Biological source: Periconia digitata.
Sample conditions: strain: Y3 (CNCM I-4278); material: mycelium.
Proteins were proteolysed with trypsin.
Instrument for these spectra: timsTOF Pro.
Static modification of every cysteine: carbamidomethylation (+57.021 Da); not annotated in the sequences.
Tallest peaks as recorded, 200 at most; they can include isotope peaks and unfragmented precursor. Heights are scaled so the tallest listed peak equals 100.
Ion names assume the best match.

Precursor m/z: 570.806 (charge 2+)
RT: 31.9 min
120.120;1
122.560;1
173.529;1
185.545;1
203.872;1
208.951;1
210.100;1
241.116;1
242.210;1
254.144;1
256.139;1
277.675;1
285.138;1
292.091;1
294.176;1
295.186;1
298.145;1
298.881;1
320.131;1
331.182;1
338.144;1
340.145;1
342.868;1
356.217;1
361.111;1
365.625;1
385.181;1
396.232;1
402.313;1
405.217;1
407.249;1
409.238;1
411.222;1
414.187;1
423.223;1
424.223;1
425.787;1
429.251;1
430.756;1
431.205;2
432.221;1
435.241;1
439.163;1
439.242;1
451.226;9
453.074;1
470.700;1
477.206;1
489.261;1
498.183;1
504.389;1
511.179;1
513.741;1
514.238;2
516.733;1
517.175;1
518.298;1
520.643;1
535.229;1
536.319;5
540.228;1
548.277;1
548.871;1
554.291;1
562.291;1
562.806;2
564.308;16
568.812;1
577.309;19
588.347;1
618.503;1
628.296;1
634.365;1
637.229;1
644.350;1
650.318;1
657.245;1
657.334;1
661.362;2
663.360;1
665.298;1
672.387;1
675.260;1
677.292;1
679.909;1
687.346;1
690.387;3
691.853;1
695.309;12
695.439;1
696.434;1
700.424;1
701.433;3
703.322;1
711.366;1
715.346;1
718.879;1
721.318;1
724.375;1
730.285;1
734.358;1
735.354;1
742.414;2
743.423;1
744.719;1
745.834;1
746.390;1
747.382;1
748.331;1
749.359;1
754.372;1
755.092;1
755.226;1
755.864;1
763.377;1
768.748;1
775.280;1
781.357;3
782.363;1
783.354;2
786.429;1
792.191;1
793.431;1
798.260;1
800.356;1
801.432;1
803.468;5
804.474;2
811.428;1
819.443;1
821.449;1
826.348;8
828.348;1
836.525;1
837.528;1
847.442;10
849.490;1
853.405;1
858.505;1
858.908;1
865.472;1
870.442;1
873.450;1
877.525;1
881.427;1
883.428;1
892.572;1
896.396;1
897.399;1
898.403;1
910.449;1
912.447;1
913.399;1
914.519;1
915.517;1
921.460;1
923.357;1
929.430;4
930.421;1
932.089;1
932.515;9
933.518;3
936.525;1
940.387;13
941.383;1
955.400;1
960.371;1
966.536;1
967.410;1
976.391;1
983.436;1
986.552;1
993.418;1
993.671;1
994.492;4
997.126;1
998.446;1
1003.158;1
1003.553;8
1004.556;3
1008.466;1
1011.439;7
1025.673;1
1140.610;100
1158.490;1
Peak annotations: 294.176 is y2, 577.309 is y4, 690.387 is y5, 803.468 is y6, 932.515 is y7, 1003.553 is y8, 338.144 is b3, 451.226 is b4, 564.308 is b5, 661.362 is b6, 331.182 is b6 2+, 847.442 is b7, 994.492 is b8, 914.519 is y7-H2O, 320.131 is b3-H2O, 819.443 is a7, 562.291 is precursor-NH3 2+, 1140.610 is precursor, 356.217 is internal-ELI, 431.205 is internal-PWF, 804.474 is y6 M+1, 915.517 is y7-H2O M+1, 933.518 is y7 M+1, 1004.556 is y8 M+1
Possible identities:
1) HAELIPWFK (99%)
Calculated monoisotopic mass: 1139.6128 Da
Intensity explained: 59%
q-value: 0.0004
Source protein: Phosphoglucomutase (PDIGIT_LOCUS13590, A0A9W4XQD5)
Residues: 348-356